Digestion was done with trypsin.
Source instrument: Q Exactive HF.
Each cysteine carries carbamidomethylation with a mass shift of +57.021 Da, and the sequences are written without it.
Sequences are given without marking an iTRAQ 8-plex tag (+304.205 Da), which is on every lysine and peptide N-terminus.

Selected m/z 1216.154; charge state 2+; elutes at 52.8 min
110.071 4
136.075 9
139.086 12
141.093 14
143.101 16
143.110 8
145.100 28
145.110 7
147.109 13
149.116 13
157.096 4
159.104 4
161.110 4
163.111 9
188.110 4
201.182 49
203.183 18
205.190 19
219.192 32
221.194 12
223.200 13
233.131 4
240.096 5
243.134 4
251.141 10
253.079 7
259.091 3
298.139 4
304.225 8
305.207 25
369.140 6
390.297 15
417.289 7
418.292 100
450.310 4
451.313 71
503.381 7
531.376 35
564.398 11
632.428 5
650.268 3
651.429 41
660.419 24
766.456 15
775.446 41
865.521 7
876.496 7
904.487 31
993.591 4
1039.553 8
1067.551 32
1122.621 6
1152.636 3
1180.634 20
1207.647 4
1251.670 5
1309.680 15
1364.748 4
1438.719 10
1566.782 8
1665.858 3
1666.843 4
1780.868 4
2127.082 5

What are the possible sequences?
  LLEDEYLEEQVDSIK (very high, 99%)

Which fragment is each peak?
- 136.08: Imm-Y
- 243.13: int(LE)
- 259.09: int(EE)
- 390.30: a1
- 418.29: b1
- 451.31: y1
- 503.38: a2
- 531.38: b2
- 564.40: y2
- 632.43: a3
- 651.43: y3
- 660.42: b3
- 766.46: y4
- 775.45: b4
- 865.52: y5
- 876.50: a5
- 904.49: b5
- 993.59: y6
- 1039.55: a6
- 1067.55: b6
- 1122.62: y7
- 1152.64: a7
- 1180.63: b7
- 1207.65: precursor-NH3 2+
- 1251.67: y8
- 1309.68: b8
- 1364.75: y9
- 1438.72: b9
- 1566.78: b10
- 1665.86: b11
- 1780.87: b12